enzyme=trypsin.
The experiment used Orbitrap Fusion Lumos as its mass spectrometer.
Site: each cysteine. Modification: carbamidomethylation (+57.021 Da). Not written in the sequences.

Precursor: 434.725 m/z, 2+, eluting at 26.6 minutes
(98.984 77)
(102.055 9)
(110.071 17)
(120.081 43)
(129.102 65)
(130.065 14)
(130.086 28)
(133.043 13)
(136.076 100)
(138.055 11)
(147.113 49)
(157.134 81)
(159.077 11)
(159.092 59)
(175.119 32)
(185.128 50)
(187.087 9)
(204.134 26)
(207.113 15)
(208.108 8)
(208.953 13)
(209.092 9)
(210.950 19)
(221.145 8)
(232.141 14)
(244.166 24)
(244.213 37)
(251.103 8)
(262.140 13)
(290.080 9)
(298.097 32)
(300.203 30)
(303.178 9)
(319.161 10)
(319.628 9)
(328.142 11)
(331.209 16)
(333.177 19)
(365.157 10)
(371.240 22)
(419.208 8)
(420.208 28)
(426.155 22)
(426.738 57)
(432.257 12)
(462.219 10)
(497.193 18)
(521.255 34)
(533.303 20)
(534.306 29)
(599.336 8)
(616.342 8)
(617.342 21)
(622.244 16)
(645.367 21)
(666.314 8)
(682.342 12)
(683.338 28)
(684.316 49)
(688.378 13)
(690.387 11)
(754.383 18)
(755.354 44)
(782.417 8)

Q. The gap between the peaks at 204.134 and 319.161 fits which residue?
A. Observed difference: 115.027. Matching residue: aspartate (D). Residue mass: 115.027.

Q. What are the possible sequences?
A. IAYTTDGK - confident, 99%

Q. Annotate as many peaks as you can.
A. y1-H2O 129.102 | y1-NH3 130.086 | immonium Y 136.076 | y1 147.113 | a2 157.134 | b2 185.128 | y2 204.134 | y3 319.161 | y4 420.208 | y5 521.255 | y6-H2O 666.314 | y6 684.316 | y7 755.354

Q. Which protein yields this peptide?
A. WW domain-containing protein (EHI_069220, C4LWL0), residues 13 to 20.

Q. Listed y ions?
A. y1, y2, y3, y4, y5, y6 and y7.

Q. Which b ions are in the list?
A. b2.